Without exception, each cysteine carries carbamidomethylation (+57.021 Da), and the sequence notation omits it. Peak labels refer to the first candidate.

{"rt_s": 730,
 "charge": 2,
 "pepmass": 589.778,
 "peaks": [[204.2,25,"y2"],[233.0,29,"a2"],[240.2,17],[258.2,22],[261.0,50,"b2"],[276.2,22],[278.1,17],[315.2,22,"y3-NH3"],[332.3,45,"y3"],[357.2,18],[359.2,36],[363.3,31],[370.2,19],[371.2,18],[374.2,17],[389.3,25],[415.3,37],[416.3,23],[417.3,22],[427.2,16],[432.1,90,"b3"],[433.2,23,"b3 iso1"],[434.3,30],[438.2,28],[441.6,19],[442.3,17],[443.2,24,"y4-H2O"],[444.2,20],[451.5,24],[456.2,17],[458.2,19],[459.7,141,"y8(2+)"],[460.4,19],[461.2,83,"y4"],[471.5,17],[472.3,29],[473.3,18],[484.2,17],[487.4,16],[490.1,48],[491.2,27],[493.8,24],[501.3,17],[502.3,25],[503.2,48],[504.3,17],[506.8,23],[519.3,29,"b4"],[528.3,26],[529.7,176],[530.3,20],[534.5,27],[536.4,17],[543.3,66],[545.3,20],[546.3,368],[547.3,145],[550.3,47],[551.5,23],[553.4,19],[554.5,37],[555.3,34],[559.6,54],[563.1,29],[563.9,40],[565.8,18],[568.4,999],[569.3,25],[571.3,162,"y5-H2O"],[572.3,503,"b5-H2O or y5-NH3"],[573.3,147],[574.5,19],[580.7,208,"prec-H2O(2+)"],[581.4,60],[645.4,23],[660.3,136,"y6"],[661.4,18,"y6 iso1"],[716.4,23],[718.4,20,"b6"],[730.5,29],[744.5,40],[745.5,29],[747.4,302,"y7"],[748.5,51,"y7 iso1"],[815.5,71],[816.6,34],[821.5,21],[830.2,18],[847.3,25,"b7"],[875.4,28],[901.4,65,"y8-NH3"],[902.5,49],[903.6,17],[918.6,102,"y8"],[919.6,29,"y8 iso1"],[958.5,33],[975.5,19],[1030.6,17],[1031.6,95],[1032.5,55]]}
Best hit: MEK[Carbamyl]SAQEQGK [high, 85%] or anything else [very low, 15%]
Mods: carbamylation on K3 | Elemental formula: C46H79N15O19S | Share of listed intensity explained: 36% | Protein's organism: Bacillus subtilis | Measured neutral mass: 1177.541 Da

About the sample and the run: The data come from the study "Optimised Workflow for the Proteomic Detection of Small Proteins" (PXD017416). Source species: Bacillus subtilis subsp. subtilis str. 168. Recorded for this sample: strain: 168 trp+; material: cells; extract: Lys-C digest; method: LTQ Orbitrap Elite, CID. Frag. method: CID. MS2 resolution: low (0.5 m/z tolerance).